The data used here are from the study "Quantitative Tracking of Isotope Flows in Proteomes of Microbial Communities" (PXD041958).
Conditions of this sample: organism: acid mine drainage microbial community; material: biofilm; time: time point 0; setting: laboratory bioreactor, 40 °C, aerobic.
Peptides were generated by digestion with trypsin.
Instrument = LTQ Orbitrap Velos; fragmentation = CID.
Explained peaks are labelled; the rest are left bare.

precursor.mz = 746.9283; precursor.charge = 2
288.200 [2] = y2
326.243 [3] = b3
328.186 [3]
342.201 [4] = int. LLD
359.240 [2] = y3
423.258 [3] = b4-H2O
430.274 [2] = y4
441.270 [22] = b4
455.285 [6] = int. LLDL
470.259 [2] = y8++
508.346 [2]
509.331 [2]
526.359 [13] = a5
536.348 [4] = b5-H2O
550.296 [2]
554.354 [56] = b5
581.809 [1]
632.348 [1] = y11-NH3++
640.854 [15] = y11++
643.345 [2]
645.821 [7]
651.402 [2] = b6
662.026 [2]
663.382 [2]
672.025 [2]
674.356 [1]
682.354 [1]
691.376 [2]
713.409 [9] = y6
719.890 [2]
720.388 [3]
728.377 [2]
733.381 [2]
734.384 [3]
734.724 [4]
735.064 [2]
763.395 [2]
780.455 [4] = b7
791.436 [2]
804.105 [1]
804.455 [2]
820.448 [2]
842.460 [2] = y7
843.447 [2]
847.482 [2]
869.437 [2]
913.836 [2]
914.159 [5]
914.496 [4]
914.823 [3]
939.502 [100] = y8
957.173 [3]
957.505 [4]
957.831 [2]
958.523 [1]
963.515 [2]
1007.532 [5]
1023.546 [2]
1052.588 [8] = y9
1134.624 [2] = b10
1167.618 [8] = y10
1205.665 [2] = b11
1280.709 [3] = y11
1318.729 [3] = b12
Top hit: VLLDLPEPWAALR
Estimated confidence: 99%
Modified residues: none
Chemical formula: C71H113N17O18
Monoisotopic mass: 1491.8449 Da
Intensity explained: 75%
Backbone bonds with an ion: 10 of 12
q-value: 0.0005
Measured neutral mass: 1491.842 Da